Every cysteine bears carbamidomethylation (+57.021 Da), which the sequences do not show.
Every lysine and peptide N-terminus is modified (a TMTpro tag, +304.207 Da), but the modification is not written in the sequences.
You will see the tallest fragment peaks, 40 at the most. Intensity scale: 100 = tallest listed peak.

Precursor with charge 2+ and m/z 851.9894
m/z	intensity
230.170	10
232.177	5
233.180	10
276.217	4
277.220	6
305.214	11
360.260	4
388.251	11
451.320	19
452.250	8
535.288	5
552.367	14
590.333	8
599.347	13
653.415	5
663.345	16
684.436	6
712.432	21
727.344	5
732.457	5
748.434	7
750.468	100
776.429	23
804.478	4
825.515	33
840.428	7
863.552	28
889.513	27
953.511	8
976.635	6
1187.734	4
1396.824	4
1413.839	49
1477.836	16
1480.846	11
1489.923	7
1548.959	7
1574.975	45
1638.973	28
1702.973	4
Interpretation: M[Oxidation]M[Oxidation]QILPTTK (99%)
PTMs: oxidation on M1 and oxidation on M2 | Calculated monoisotopic mass: 1701.9654 Da | Mass error: -0.7 ppm | Intensity explained: 49% | Bond coverage: 7 of 8 | Observed mass: 1701.964 Da | Order not fixed by the main ion series: M2-Q3
Peak labels:
451.320	y1 +K
552.367	y2 +T
653.415	y3 +T
750.468	y4 +P
863.552	y5 +L
976.635	y6 +I
452.250	b1 +M[Oxidation]
727.344	b3 +M[Oxidation]Q
840.428	b4 +I
953.511	b5 +L
732.457	y4-18
1187.734	y8-64
535.288	b2-64
663.345	b3-64
776.429	b4-64
889.513	b5-64
1702.973	p
305.214	tag ion

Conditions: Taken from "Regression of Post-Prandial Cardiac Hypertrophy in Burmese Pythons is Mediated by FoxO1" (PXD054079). Species sampled: Python bivittatus. Experimental condition: material: heart ventricle tissue; mixed: pooled feeding timepoints (TMT multiplex). Digestion of the proteins employed trypsin. For these measurements the instrument was Q Exactive HF-X. Processing: isotope clusters collapsed and converted to charge 1; other peaks left as measured.